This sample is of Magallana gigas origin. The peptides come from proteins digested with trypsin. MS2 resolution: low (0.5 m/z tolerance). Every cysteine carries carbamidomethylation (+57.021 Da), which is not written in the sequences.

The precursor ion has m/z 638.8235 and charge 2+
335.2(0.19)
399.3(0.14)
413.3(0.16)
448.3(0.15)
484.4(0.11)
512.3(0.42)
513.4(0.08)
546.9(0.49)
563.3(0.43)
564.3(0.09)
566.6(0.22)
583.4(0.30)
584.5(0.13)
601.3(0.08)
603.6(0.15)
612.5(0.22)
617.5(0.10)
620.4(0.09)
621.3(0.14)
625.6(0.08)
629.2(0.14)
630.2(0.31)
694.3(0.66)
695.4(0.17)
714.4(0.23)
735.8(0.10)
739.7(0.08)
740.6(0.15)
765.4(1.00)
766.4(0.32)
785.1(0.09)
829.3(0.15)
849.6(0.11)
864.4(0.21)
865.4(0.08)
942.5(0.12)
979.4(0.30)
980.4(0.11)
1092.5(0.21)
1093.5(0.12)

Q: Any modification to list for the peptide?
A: No modifications to list.

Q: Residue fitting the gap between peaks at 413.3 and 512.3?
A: Gap 99.0: valine (V), residue mass 99.1.

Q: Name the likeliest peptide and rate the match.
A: AILDVAMDLCR [99%]

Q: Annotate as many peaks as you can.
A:
mz,ion
335.2,y2
413.3,b4
448.3,y3
484.4,a5
512.3,b5
513.4,b5 iso1
546.9,y9(2+)
563.3,y4
564.3,y4 iso1
583.4,b6
584.5,b6 iso1
603.6,y10(2+)
630.2,parent-H2O(2+)
694.3,y5
695.4,y5 iso1
714.4,b7
765.4,y6
766.4,y6 iso1
864.4,y7
865.4,y7 iso1
942.5,b9
979.4,y8
980.4,y8 iso1
1092.5,y9
1093.5,y9 iso1

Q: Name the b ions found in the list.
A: b4, b5, b6, b7 and b9.

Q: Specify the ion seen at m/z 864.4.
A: Ion: y7. m/z: 864.4. Corresponds to the last 7 residues (VAMDLCR), charge 1+.

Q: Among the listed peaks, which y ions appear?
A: y2, y3, y4, y5, y6, y7, y8, y9 and y10.